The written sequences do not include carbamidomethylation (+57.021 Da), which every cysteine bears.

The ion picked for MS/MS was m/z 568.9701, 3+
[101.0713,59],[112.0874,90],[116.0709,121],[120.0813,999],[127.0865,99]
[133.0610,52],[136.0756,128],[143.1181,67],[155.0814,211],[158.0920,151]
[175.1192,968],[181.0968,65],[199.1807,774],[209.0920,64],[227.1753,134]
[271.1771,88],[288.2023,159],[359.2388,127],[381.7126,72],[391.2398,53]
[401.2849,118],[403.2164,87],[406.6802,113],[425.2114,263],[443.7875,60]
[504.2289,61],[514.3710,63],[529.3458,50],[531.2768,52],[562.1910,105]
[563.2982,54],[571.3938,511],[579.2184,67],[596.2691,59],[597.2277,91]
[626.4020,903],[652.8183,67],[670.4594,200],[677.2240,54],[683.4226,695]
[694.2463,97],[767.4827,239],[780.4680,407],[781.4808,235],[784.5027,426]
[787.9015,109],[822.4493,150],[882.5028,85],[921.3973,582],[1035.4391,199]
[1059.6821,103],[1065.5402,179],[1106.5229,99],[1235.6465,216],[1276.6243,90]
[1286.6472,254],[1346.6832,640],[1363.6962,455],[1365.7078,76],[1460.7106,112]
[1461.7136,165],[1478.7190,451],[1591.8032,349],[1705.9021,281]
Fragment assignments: 175.1192 y1 +R, 288.2023 y2 +L, 401.2849 y3 +L, 514.3710 y4 +L, 571.3938 y5 +G, 670.4594 y6 +V, 784.5027 y7 +N, 1065.5402 y10 +AGD[+37.9469], 1235.6465 y12 +GI, 1363.6962 y13 +Q, 1478.7190 y14 +D, 1591.8032 y15 +L, 531.2768 y15+++, 227.1753 b2 +LL, 921.3973 b9, 1035.4391 b10 +N, 158.0920 y1-NH3, 271.1771 y2-NH3, 767.4827 y7-NH3, 1346.6832 y13-NH3, 1460.7106 y14-H2O, 787.9015 y15-NH3++, 199.1807 a2, 563.2982 p-NH3+++, 101.0713 imm Q, 112.0874 imm R-NH3, 1461.7136 y14-H2O iso1
Proposed sequence: LLDQGIAGDNVGLLLR, carrying a calcium ion in place of two protons (+37.947 Da) at an undetermined site (confidence 0.90)
Precursor neutral mass: 1703.888 Da

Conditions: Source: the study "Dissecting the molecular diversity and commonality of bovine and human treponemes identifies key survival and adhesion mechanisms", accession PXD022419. Conditions of this sample: material: cell pellet. enzyme=trypsin. The measurements were made on Q Exactive.